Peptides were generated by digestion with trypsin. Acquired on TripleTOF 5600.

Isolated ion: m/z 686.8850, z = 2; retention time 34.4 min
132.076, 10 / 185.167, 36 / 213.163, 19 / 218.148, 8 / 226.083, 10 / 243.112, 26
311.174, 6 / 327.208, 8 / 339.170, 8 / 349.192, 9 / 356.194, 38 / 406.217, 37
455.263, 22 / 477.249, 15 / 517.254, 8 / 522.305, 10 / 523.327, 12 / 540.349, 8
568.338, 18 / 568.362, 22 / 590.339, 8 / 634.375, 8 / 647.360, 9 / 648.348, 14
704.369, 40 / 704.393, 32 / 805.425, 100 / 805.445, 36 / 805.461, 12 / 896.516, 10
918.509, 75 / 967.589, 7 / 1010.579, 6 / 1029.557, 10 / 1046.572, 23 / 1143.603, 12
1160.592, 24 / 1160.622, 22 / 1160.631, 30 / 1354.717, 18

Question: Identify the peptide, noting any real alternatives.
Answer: VINQLTGGLAGMAK
Assignment confidence: high, 99%
Lower-ranked matches: none in contention

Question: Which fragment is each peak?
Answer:
218.148: y2
349.192: y3
406.217: y4
477.249: y5
590.339: y6
647.360: y7
704.369: y8
805.425: y9
918.509: y10
1046.572: y11
1160.622: y12
213.163: b2
327.208: b3
455.263: b4
568.338: b5
896.516: b9
1029.557: y11-NH3
1143.603: y12-NH3
185.167: a2
540.349: a5
243.112: int. NQ
356.194: int. INQ

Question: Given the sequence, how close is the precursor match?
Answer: Taking 686.8845 as the calculated m/z, the error equals +0.7 ppm.

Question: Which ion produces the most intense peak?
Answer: m/z 805.425 is due to y9, that is, the last 9 residues (TGGLAGMAK), charge 1+.

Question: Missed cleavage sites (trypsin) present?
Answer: Missed cleavages: none.